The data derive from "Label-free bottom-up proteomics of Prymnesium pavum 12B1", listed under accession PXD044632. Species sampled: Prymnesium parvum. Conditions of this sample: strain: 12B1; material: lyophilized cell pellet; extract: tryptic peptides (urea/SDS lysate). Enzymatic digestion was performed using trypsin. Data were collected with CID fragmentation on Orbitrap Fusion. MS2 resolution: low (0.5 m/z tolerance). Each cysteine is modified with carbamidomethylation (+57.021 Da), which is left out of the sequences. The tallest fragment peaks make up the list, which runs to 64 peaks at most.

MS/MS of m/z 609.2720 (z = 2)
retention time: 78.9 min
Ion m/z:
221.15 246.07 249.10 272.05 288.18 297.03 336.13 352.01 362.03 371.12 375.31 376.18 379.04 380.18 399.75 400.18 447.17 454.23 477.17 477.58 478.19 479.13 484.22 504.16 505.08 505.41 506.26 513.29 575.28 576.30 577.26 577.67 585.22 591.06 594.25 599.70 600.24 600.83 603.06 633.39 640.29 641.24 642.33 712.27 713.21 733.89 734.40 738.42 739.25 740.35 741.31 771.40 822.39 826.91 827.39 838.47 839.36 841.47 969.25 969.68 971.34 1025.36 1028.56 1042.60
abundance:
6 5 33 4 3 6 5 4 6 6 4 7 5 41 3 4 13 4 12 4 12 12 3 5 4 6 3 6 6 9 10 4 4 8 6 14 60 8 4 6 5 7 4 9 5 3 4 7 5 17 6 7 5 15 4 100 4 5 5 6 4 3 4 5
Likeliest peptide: M(ox)TMPFFSNAR
Estimated confidence: firm, 99%
Elemental formula: C53H80N14O15S2 | Monoisotopic mass: 1216.5369 Da | Matched intensity: 50% | Bonds covered: 5 of 9 | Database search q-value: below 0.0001 | From protein: AAA+ ATPase domain-containing protein (AB1Y20_006313, A0AB34J2D3) | Protein positions: 342-351 | Taxon: Prymnesium parvum | Precursor neutral mass: 1216.529 Da
Annotated peaks: {"y4": 447.17, "y5": 594.25, "y7": 838.47, "b2": 249.10, "b3": 380.18, "b4": 477.17, "b6": 771.40, "y5-H2O": 576.30, "y5-NH3": 577.26, "a2": 221.15, "precursor-H2O++": 600.24, "y7 M+1": 839.36}